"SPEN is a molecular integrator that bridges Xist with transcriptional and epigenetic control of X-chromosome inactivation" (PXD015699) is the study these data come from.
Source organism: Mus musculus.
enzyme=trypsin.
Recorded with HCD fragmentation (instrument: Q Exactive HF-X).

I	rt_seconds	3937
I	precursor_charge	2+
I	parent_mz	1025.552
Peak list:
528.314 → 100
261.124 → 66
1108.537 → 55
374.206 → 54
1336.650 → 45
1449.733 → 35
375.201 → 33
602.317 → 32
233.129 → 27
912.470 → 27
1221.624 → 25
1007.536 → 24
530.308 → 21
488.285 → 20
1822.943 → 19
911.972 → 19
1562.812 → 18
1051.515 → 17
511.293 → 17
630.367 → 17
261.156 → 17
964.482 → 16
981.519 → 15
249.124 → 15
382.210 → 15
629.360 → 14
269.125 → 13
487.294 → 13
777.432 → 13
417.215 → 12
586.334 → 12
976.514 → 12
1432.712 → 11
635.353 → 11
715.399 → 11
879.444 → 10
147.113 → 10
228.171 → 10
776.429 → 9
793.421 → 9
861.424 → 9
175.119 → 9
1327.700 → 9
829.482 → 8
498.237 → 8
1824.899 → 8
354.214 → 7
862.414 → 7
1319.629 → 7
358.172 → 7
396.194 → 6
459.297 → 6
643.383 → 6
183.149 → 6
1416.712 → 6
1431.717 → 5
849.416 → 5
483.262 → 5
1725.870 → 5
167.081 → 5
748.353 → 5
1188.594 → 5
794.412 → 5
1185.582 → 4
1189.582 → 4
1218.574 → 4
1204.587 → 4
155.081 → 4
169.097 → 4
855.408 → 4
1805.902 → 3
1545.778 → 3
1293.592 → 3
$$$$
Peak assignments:
147.113  y1
261.156  y2
375.201  y3
635.353  y5
793.421  y7
964.482  y9
1051.515  y10
1108.537  y11
1221.624  y12
1336.650  y13
1449.733  y14
1725.870  y16
1822.943  y17
911.972  y17^2
228.171  b2
488.285  b4
829.482  b7
1562.812  b15
358.172  y3-17
1204.587  y12-17
602.317  y12-18^2
1319.629  y13-17
1431.717  y14-18
1432.712  y14-17
1805.902  y17-17
233.129  int(PY-28)
249.124  int(TF)
261.124  int(PY)
374.206  int(PYI)
487.294  int(PYII)
715.399  int(PYIIDL)
912.470  y17^2 iso1
Suggested sequence: VKPYIIDLGSGNGTFLNNK - firm, 99%
Explained intensity: 59%
Bonds covered: 15 of 18
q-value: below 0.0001
Protein match: Smad nuclear-interacting protein 1 (Snip1, Q8BIZ6)
Position in protein: 311-329
Order not shown by the fragments: V1-K2, G11-N12, G13-T14